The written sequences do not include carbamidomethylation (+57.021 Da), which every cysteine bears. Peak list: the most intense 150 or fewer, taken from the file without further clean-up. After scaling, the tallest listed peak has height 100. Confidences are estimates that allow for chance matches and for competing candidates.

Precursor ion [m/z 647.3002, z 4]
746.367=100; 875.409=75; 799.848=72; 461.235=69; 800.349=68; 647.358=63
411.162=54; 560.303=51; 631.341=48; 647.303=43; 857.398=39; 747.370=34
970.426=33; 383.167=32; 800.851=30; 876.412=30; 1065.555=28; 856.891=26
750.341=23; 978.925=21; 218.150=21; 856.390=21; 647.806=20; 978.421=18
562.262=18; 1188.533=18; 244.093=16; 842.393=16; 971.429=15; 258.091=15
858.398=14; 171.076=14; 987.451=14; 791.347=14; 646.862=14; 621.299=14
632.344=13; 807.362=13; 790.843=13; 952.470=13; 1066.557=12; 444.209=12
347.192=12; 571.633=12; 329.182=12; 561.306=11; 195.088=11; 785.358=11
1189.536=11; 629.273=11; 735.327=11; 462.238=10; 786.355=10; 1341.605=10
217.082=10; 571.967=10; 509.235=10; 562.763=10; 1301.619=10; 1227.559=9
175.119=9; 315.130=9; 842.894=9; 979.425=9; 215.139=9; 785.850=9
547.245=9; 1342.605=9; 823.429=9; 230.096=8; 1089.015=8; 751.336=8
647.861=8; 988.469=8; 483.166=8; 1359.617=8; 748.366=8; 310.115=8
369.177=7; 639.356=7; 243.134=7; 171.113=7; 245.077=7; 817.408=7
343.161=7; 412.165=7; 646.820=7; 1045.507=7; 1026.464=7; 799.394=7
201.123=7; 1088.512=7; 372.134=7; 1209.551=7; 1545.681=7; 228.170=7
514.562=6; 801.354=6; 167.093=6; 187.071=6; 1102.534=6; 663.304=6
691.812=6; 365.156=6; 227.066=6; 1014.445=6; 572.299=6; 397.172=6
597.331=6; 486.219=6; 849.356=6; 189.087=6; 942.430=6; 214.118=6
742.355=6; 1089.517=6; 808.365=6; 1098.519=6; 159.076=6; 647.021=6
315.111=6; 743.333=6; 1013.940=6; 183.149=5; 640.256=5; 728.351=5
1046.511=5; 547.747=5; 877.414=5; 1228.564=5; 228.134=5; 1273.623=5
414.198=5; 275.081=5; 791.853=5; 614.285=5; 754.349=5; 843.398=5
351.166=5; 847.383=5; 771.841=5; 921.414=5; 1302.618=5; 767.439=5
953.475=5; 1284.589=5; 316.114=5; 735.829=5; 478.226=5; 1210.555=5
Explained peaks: 218.15 y2 +AK, 347.19 y3 +E, 461.24 y4 +N, 560.30 y5 +V, 631.34 y6 +A, 746.37 y7 +D, 875.41 y8 +E, 1045.51 y10 +GL, 1102.53 y11 +G, 1359.62 y13 +PC, 1088.51 y20²⁺, 217.08 b2 +TD, 411.16 b4 +GH, 621.30 b6 +PL, 750.34 b7 +E, 807.36 b8 +G, 970.43 b9 +Y, 1098.52 b10 +K, 1227.56 b11 +E, 614.29 b11²⁺, 514.56 b14³⁺ +PCG, 799.85 b15²⁺ +G, 856.39 b16²⁺ +L, 978.42 b18²⁺ +ED, 1013.94 b19²⁺ +A, 201.12 y2-NH3, 329.18 y3-H2O, 444.21 y4-NH3, 728.35 y7-H2O, 857.40 y8-H2O, 1341.61 y13-H2O, 1209.55 b11-H2O, 790.84 b15-H2O²⁺, 847.38 b16-H2O²⁺, 189.09 a2, 383.17 a4, 942.43 a9, 647.30 parent⁴⁺, 159.08 internal EG-CO, 167.09 internal GH-CO, 171.11 internal GL, 187.07 internal EG, 195.09 internal GH, 214.12 internal VN, 215.14 internal LE-CO, 227.07 internal ED-H2O, 228.13 internal GGL, 230.10 internal PC-CO, 243.13 internal LE, 244.09 internal NE, 245.08 internal ED, 258.09 internal PC, 275.08 internal CGG, 310.12 internal DGH, 315.11 internal PCG, 315.13 internal NEA, 316.11 internal EDA, 343.16 internal VNE, 372.13 internal PCGG, 414.20 internal AVNE, 478.23 internal EGYK, 412.17 b4 iso1, 462.24 y4 iso1, 561.31 y5 iso1, 632.34 y6 iso1, 747.37 y7 iso1, 791.35 b15-H2O²⁺ iso1, 791.85 b15-H2O²⁺ iso2, 800.35 b15²⁺ iso1, 800.85 b15²⁺ iso2, 801.35 b15²⁺ iso3, 808.37 b8 iso1, 856.89 b16²⁺ iso1, 858.40 y8-H2O iso1, 876.41 y8 iso1, 877.41 y8 iso2, 971.43 b9 iso1, 978.93 b18²⁺ iso1, 979.43 b18²⁺ iso2, 1014.45 b19²⁺ iso1, 1046.51 y10 iso1, 1089.02 y20²⁺ iso1, 1089.52 y20²⁺ iso2, 1210.56 b11-H2O iso1, 1228.56 b11 iso1, 1342.61 y13-H2O iso1
Putative IDs:
1. TDGHPLEGYKEPCGGLEDAVNEAK | 99%
Mods: only the fixed ones
Formula: C109H168N30O41S
Theoretical neutral mass: 2585.1704 Da
Precursor error: +0.5 ppm
Intensity explained: 70%
Bonds covered: 18 of 23
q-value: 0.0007
Organism: Homo sapiens
Cleavage: one end was not made by the enzyme
Residues the ladder does not order: T1-D2, G3-H4, P5-L6, P12-C13, A23-K24

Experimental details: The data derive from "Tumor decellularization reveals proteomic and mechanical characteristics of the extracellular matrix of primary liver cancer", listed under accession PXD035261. organism=Homo sapiens. The study characterizes the extracellular matrix of primary liver cancers (hepatocellular carcinoma and cholangiocarcinoma) by decellularizing tumor and adjacent liver tissue and profiling the matrix proteome, alongside mechanical testing. Tumor and adjacent non-tumor matrix scaffolds from patients were analyzed by label-free proteomics, some with repeat injections. The sample was digested using trypsin. Note that the data were acquired on Orbitrap Fusion Lumos with HCD fragmentation.